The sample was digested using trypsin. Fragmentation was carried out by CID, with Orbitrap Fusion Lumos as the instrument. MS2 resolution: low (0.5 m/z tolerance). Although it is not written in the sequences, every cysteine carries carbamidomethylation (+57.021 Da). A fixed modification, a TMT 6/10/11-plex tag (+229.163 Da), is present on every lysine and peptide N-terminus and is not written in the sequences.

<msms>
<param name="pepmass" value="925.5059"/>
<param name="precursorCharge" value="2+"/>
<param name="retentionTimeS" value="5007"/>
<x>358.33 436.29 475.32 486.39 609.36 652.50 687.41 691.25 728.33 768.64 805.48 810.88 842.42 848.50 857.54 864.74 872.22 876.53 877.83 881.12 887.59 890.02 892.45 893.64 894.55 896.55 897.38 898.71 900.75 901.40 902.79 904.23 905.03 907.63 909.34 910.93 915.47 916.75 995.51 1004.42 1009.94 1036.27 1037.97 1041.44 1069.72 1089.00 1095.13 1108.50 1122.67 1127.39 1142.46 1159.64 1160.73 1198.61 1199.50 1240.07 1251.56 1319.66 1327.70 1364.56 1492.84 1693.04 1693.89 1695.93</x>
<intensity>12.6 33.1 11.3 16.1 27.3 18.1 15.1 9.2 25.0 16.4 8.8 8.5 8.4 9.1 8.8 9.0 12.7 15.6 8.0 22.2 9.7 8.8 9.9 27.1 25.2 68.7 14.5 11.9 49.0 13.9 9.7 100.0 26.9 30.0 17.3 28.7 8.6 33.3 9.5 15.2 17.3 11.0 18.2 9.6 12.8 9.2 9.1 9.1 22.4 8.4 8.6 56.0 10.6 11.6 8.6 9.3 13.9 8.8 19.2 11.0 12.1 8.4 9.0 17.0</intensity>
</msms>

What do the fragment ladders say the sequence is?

Taking the precursor at m/z 925.5059 with its charge of 2+, we get a neutral mass of 1848.997 Da.

The y series goes from the C-terminus, and its starting value is water plus a proton (19.018):
y? 652.50: +633.48 = a stretch of undetermined residues
y? 894.55: +242.05 = a gap that may be E + L/I, or N + Q (this step gives no order)
y? 1122.67: +228.12 = a gap that may be D + L/I, or E + V, or M + P, or N + N (this step gives no order)
y? 1251.56: +128.89 = E
y? 1492.84: +241.28 = a gap that may be L/I + Q (this step gives no order)
Delta mass, final y ion to intact peptide (MH+): 357.16 = Q with the terminal +229.16

Take a proton (1.007) as the start and read the b series from the N-terminus:
b2 486.39: +485.38 = possibly Q + Q, after taking off the terminal +229.16
b4 728.33: +241.94 = a gap that may be E + L/I, or N + Q (this step gives no order)
b5 842.42: +114.09 = N
b7 1069.72: +227.30 = a gap that may be A + R, or L/I + N, or Q + V (this step gives no order)
b8 1198.61: +128.89 = E
b9 1327.70: +129.09 = E
From the last b ion to the whole peptide (MH+ - H2O): 504.29 = a gap that may be F + K(+229.16), or K(+229.16) + M(+15.99) (this step gives no order)

Between the cleavages of b 486.39 and y 1492.84, by the precursor mass: 128.22 = Q
Between the cleavages of b 486.39 and y 1251.56, by the precursor mass: 113.06 = L/I
Between the cleavages of b 842.42 and y 894.55, by the precursor mass: 114.04 = N
Between the cleavages of b 1069.72 and y 894.55, by the precursor mass: 113.26 = L/I

Together the steps give QQLENNLEE[gap 504.29], with each open stretch written as its mass. Read L as L or I.

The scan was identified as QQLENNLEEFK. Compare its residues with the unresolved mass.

504.29 = FK(tmt) (calculated 504.326)
Calculated mass 1848.999 Da; observed 1848.997 Da.

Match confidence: confident, 99%
Marked peaks: 358.33 b1 or y1-H2O, 486.39 b2, 652.50 y3, 728.33 b4, 842.42 b5, 876.53 y5-H2O, 894.55 y5, 916.75 parent-H2O++, 1069.72 b7, 1122.67 y7, 1198.61 b8, 1199.50 b8 isotope, 1251.56 y8, 1327.70 b9, 1492.84 y10